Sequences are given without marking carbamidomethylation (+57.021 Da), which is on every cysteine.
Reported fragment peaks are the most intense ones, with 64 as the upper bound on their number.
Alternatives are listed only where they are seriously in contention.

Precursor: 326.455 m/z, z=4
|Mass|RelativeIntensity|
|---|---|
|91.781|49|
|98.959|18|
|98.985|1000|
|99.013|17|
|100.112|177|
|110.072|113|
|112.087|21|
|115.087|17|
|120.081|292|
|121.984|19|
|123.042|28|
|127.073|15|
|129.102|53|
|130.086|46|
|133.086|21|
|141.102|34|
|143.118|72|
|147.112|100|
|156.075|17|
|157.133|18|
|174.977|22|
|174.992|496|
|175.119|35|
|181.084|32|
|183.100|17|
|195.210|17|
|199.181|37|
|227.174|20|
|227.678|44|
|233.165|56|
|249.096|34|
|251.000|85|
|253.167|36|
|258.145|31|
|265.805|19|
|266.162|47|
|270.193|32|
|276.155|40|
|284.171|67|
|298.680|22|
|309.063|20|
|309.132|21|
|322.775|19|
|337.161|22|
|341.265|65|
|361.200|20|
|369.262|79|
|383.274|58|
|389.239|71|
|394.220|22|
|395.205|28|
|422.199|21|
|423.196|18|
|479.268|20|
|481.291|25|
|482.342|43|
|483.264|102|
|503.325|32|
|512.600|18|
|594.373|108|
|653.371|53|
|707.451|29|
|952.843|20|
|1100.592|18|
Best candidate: LLRVPAGLAQHK, probability 0.99
Theoretical neutral mass: 1301.7932 Da; Backbone bonds with an ion: 8 of 11; Source protein: Decorin (Dcn, P28654); Protein positions: 276-287; Observed mass: 1301.791 Da
Fragment matches: 147.11 -> y1, 284.17 -> y2, 483.26 -> y4, 298.68 -> y5++, 653.37 -> y6, 227.17 -> b2, 383.27 -> b3, 482.34 -> b4, 707.45 -> b7, 129.10 -> y1-H2O, 130.09 -> y1-NH3, 266.16 -> y2-H2O, 394.22 -> y3-H2O, 395.21 -> y3-NH3, 233.17 -> b4-NH3++, 199.18 -> a2, 110.07 -> imm(H), 112.09 -> imm(R-NH3)

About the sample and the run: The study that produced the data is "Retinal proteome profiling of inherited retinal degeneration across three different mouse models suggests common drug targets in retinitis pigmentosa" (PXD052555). The sample under study is from Mus musculus. Retinal proteomes of inherited retinal degeneration mouse models were compared with age- and sex-matched wild-type mice to find shared disease pathways and possible drug targets in retinitis pigmentosa. This set holds the rd10 cohort reared in darkness to postnatal day 28, then moved to cyclic light and sampled at postnatal day 38, with 6 rd10 and 6 wild-type retinas analysed by data-dependent acquisition. Enzyme: trypsin. Spectra were recorded on Q Exactive using HCD fragmentation.